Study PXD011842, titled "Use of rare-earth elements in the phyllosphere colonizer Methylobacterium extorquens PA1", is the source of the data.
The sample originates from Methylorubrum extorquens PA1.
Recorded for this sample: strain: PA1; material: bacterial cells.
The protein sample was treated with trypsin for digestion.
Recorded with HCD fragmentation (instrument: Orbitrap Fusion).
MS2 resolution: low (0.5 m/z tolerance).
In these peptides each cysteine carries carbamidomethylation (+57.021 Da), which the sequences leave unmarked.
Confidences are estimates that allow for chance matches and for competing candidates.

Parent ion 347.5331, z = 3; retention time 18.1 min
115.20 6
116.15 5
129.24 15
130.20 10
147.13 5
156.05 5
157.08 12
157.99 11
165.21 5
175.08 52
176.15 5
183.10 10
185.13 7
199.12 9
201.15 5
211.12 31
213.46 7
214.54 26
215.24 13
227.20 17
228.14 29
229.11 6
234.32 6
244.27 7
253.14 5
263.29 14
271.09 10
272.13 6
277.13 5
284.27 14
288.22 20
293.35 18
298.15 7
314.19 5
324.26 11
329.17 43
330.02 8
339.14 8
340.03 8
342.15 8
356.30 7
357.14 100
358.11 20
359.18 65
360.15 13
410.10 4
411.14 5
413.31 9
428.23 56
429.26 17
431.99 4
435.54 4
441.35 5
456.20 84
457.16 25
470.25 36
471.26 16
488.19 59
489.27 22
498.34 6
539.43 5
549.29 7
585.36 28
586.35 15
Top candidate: AREVPEAIR (confidence 99%)
Modifications: none
Formula: C44H77N15O14
Calculated mass: 1039.5774 Da
Precursor error: +0.0 ppm
Matched intensity: 57%
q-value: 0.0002
Protein: Small ribosomal subunit protein uS5 (rpsE, A9W4S3)
Location: 62-70
Species: Methylorubrum extorquens
Measured neutral mass: 1039.577 Da
Residues the ladder does not order: A1-R2
Annotation: y(1)-18 (157.08), y(1) (175.08), b(2)-17 (211.12), b(2) (228.14), b(5)(2+) (277.13), y(2) (288.22), y(5)(2+) (293.35), a(3) (329.17), b(3)-18 (339.14), b(3) (357.14), b(3) 13C (358.11), y(3) (359.18), y(3) 13C (360.15), b(4) (456.20), b(4) 13C (457.16), y(4) (488.19), y(4) 13C (489.27), y(5) (585.36)